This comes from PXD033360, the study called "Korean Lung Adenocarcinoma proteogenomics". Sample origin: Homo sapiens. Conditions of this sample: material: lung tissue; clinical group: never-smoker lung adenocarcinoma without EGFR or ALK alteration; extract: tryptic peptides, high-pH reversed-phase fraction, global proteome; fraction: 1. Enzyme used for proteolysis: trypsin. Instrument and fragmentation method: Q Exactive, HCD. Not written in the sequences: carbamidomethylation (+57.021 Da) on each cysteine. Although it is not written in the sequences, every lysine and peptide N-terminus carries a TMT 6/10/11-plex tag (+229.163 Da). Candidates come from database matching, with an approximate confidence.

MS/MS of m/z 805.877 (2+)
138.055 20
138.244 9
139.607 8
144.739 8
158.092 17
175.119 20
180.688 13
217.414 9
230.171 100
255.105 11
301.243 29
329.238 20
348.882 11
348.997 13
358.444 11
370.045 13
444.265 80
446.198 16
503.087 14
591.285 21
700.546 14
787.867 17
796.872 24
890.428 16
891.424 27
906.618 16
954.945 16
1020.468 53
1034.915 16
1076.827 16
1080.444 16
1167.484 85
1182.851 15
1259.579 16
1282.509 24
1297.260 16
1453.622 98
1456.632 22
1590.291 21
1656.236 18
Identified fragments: 175.119 is y1 +R, 591.285 is y6, 1080.444 is y11, 1167.484 is y12 +S, 1282.509 is y13 +D, 329.238 is b1 +V, 444.265 is b2 +D, 891.424 is b7, 1020.468 is b8 +E, 158.092 is y1-NH3, 446.198 is y5-NH3, 301.243 is a1, 796.872 is p-H2O++, 230.171 is cleaved tag
Best hit: VDSGSSEEQGGSSR
Est. probability: 0.90
Mods: only the fixed ones
Elemental formula: C59[13C]4H104N19[15N]O29
Intensity explained: 54%
Bond coverage: 6 of 13
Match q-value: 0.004